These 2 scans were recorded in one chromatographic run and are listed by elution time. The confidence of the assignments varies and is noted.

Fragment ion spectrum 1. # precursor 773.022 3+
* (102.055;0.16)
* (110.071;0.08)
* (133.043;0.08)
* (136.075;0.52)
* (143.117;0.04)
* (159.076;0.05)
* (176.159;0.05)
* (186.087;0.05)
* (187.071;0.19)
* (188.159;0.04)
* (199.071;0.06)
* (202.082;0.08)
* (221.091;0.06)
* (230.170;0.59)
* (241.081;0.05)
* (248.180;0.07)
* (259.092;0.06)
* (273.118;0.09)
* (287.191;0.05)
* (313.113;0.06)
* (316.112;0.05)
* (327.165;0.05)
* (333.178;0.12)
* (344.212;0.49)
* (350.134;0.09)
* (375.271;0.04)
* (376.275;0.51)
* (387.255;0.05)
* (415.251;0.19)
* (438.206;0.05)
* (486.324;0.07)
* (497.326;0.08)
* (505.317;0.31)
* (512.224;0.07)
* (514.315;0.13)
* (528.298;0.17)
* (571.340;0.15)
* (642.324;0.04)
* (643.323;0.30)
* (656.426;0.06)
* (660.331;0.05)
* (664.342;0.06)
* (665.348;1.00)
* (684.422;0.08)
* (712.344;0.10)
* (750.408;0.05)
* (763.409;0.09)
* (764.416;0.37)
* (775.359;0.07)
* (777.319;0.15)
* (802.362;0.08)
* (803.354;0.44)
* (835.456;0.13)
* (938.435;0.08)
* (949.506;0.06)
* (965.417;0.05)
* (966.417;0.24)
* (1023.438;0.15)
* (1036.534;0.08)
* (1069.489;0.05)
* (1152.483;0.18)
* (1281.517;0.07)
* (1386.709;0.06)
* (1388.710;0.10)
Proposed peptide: (+229.16)-NPSN(+0.98)C(+57.02)YGEESNAVC(+57.02)EK(+229.16) [very high, 99%]
Mods: a TMT 6/10/11-plex tag on the N-terminus, deamidation on N4, carbamidomethylation on C5, carbamidomethylation on C14 and a TMT 6/10/11-plex tag on K16 | Formula: C89[13C]8H151N23[15N]2O36S2 | Calculated mass: 2316.0404 Da | Backbone bonds with an ion: 13 of 15 | Measured neutral mass: 2316.044 Da | Order not shown by the fragments: P2-S3, S10-N11
Assigned peaks: immonium E = 102.06, immonium C(cam) = 133.04, immonium Y = 136.08, internal GE-CO = 159.08, internal NA = 186.09, internal GE = 187.07, internal SN = 202.08, internal YG = 221.09, tag ion = 230.17, internal EE-H2O = 241.08, internal EE = 259.09, internal SNA = 273.12, internal GEE = 316.11, y3(2+) = 333.18, b1 = 344.21, internal YGE = 350.13, y1 = 376.28, y2 = 505.32, b3 = 528.30, b4 = 643.32, y3 = 665.35, y4 = 764.42, a5 = 775.36, b5 = 803.35, y5 = 835.46, b6 = 966.42, b7 = 1023.44, y7 = 1036.53, b8 = 1152.48, b9 = 1281.52

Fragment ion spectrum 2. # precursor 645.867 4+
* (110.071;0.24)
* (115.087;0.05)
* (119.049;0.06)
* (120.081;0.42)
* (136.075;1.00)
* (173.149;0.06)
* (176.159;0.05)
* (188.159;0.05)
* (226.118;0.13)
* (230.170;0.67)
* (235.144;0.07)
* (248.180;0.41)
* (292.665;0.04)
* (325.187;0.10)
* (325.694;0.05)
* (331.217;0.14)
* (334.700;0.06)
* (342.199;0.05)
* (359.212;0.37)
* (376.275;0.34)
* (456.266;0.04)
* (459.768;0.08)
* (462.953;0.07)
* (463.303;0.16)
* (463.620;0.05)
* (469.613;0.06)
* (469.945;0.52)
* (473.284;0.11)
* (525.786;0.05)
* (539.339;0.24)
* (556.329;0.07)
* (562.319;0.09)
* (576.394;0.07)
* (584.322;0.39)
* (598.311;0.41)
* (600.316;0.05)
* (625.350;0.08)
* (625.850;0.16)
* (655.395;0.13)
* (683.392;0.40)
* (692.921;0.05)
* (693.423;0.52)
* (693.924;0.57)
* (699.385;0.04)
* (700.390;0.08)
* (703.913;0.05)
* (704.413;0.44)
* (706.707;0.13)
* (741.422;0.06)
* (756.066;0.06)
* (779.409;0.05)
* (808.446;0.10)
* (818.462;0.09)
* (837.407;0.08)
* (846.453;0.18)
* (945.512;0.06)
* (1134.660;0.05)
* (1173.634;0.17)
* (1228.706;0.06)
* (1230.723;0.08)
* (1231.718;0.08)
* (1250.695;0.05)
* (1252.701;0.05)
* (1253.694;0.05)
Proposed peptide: unassigned
Measured neutral mass: 2579.439 Da

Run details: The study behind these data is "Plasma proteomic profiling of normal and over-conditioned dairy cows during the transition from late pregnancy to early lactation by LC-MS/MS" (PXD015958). Species: Bos taurus. The sample: strain: Holstein; material: blood plasma. The proteins had been digested by trypsin. Instrument used: Q Exactive Plus.